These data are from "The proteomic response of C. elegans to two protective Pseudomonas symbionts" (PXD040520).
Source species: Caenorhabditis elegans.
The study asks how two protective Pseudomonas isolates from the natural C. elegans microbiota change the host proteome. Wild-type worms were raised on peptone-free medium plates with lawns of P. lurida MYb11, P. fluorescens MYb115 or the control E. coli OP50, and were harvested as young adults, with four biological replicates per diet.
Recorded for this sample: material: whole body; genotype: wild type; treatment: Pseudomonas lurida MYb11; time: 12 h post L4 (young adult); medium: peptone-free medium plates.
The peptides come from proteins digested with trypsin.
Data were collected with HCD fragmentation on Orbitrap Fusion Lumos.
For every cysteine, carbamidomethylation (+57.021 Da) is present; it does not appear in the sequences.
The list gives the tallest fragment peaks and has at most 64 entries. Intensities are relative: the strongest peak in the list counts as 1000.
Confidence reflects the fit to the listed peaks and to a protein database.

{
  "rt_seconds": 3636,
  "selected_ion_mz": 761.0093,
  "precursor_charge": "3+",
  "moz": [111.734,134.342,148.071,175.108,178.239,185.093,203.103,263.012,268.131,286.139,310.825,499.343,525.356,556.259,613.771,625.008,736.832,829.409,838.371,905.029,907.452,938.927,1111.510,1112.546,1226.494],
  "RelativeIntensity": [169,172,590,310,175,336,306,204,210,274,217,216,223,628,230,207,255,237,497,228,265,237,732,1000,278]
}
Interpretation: TTTTTTTTVM[Oxidation]DPESHEDEIR 90%
Modifications: oxidation on M10 | Calculated monoisotopic mass: 2280.0064 Da | Error: -0.1 ppm | Backbone bonds with an ion: 5 of 19 | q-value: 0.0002 | Protein: Uncharacterized protein (CELE_W06A7.2, Q23186) | Organism: Caenorhabditis elegans | Observed mass: 2280.006 Da
Assigned peaks:
  1111.51 y9
  556.26 y9^2
  185.09 b2-18
  175.11 a2
  203.10 b2
  286.14 b3-18
  736.83 y12^2
  938.93 y16^2
  613.77 y10^2